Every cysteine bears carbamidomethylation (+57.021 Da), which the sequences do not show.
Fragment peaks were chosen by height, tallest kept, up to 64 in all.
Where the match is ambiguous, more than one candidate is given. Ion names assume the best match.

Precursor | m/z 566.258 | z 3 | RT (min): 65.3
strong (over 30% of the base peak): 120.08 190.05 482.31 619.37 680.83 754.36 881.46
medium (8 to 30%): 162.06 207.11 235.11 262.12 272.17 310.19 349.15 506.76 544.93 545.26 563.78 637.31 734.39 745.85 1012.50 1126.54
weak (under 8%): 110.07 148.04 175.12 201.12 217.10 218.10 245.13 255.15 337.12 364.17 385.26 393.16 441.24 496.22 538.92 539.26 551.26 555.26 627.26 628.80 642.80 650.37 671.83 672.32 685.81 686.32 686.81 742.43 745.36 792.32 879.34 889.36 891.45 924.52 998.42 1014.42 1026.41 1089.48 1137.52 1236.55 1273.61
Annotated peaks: 175.12 -> y1 +R | 272.17 -> y2 +P | 385.26 -> y3 +I | 482.31 -> y4 +P | 619.37 -> y5 +H | 310.19 -> y5++ | 734.39 -> y6 +D | 881.46 -> y7 +F | 441.24 -> y7++ | 1012.50 -> y8 +M | 506.76 -> y8++ | 1126.54 -> y9 +N | 563.78 -> y9++ | 1273.61 -> y10 +F | 637.31 -> y10++ | 680.83 -> y11++ +S | 754.36 -> y12++ +F | 190.05 -> b1 +[+42.0106]-M[+15.9949] | 337.12 -> b2 +F | 255.15 -> y2-NH3 | 555.26 -> y9-NH3++ | 628.80 -> y10-NH3++ | 671.83 -> y11-H2O++ | 672.32 -> y11-NH3++ | 745.36 -> y12-H2O++ | 745.85 -> y12-NH3++ | 162.06 -> a1 | 544.93 -> prec-CH4SO+++ | 207.11 -> internal FS-CO | 217.10 -> internal FS-H2O | 235.11 -> internal FS | 262.12 -> internal FN | 349.15 -> internal SFN | 393.16 -> internal FNM | 496.22 -> internal FSFN | 110.07 -> immonium H | 120.08 -> immonium F | 545.26 -> prec-CH4SO+++ iso1
Assignment: [+42.0106]-M[+15.9949]FSFNMFDHPIPR [secure, 99%]
Elemental formula: C78H109N19O20S2; Calculated monoisotopic mass: 1695.7538 Da; Intensity explained: 88%; Species: Homo sapiens; Precursor neutral mass: 1695.752 Da

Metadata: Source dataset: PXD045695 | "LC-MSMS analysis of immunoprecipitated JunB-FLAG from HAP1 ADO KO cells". Source species: Homo sapiens. Flag-Trap immunoprecipitation of JUNB-FLAG, on-bead reduction (DTT), alkylation (chloroacetamide), overnight Arg-C digestion, C18 desalting; nanoLC (Ultimate 3000, EASY-spray) coupled to Orbitrap Eclipse, label-free DDA. Recorded for this sample: strain: HAP1; material: cells; genotype: ADO knockout, transfected with JUNB-FLAG plasmid; health: chronic myelogenous leukemia derived cell line; treatment: non-targeting control siRNA; dose: 25 nM siRNA; medium: IMDM; extract: JUNB-FLAG immunoprecipitation (Flag-Trap), Arg-C digest. Spectra were recorded on Orbitrap Eclipse using HCD fragmentation.